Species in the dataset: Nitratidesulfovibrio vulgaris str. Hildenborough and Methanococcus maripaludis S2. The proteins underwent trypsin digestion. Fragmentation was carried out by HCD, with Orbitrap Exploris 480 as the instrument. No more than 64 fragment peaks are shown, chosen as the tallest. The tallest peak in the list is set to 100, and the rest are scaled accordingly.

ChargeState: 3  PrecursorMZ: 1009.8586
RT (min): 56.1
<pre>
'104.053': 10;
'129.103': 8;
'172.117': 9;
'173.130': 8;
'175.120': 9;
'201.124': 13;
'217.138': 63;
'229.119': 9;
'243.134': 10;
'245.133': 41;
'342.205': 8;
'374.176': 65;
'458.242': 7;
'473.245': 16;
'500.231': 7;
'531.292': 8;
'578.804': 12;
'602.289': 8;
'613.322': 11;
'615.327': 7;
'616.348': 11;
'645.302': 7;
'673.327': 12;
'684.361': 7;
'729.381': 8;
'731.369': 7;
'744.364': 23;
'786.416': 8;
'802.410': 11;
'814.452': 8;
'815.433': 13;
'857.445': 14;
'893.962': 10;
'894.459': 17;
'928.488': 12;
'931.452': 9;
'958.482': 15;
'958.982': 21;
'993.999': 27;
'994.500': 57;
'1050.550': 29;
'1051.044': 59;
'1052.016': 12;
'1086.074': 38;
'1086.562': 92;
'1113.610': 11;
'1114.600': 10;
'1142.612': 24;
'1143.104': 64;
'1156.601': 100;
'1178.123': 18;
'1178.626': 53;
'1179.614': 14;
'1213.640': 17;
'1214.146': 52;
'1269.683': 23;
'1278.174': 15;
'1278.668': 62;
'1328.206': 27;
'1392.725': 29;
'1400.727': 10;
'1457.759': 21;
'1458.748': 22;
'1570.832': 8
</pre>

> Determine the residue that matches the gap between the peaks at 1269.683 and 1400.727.
The spacing comes out at 131.044. That corresponds to methionine (M), residue mass 131.040.

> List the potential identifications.
MLEVEAALALAESELGMIPKEAAEEINR
Reliability: very high

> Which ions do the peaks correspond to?
imm M (104.053) | y1 (175.120) | int EV-CO (201.124) | a2 (217.138) | int EV (229.119) | int LE (243.134) | b2 (245.133) | int LEV (342.205) | b3 (374.176) | b4 (473.245) | y4 (531.292) | y10++ (578.804) | b5 (602.289) | b6 (673.327) | y13++ (729.381) | y6 (731.369) | b7 (744.364) | y7 (802.410) | b8 (857.445) | y16++ (893.962) | y16++ M+1 (894.459) | b9 (928.488) | y8 (931.452) | y17++ (958.482) | y17++ M+1 (958.982) | y18++ (993.999) | y18++ M+1 (994.500) | y19++ (1050.550) | y19++ M+1 (1051.044) | y21++ (1142.612) | y21++ M+1 (1143.104) | y10 (1156.601) | y22++ (1178.123) | y23++ (1213.640) | y11 (1269.683) | y12 (1400.727) | y13 (1457.759)

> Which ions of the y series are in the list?
y1, y4, y6, y7, y8, y10, y11, y12, y13, y16, y17, y18, y19, y21, y22 and y23.

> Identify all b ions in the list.
b2, b3, b4, b5, b6, b7, b8 and b9.

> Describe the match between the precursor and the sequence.
Referenced to the computed m/z of 1009.8508, the error is +7.8 ppm.

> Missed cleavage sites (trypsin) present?
1 (after K20).